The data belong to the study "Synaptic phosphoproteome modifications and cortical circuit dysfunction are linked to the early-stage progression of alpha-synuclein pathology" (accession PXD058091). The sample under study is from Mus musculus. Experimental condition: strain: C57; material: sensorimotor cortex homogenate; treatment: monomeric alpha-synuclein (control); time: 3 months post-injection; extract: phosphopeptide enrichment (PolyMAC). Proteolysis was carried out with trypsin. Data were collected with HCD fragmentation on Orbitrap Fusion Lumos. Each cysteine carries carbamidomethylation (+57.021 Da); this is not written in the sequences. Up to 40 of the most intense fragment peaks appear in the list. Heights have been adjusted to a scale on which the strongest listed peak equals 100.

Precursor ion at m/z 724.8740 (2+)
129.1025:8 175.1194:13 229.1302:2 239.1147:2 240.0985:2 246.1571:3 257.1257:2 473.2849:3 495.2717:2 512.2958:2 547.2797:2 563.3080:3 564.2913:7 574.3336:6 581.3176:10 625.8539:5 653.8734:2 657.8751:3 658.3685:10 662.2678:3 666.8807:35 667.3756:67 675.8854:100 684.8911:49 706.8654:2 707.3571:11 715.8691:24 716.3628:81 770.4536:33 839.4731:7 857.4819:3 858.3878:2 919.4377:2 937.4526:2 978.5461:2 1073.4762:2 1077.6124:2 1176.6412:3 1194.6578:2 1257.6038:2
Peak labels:
m/z 175.1194: y(1) +R
m/z 246.1571: y(2) +A
m/z 473.2849: y(4) +NI
m/z 574.3336: y(5) +T
m/z 770.4536: y(7) +PV
m/z 937.4526: y(8) +S(ph)
m/z 547.2797: y(9)²⁺ +R
m/z 257.1257: b(2) +QQ
m/z 512.2958: b(4) +VR
m/z 839.4731: y(8)-H3PO4
m/z 919.4377: y(8)-H2O
m/z 239.1147: b(2)-H2O
m/z 240.0985: b(2)-NH3
m/z 495.2717: b(4)-NH3
m/z 581.3176: b(5)-H3PO4
m/z 662.2678: b(5)-NH3
m/z 858.3878: b(7)-NH3
m/z 1073.4762: b(9)-NH3
m/z 1257.6038: b(11)-NH3
m/z 229.1302: a(2)
m/z 675.8854: precursor-H3PO4²⁺
m/z 715.8691: precursor-H2O²⁺
m/z 716.3628: precursor-NH3²⁺
Sequence: QQVRS(ph)PVTNIAR
How sure: almost certain
Elemental formula: C57H102N21O21P
Calculated monoisotopic mass: 1447.7297 Da
Share of listed intensity explained: 59%
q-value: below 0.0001
Organism: Mus musculus
Order taken from the database: P6-V7, N9-I10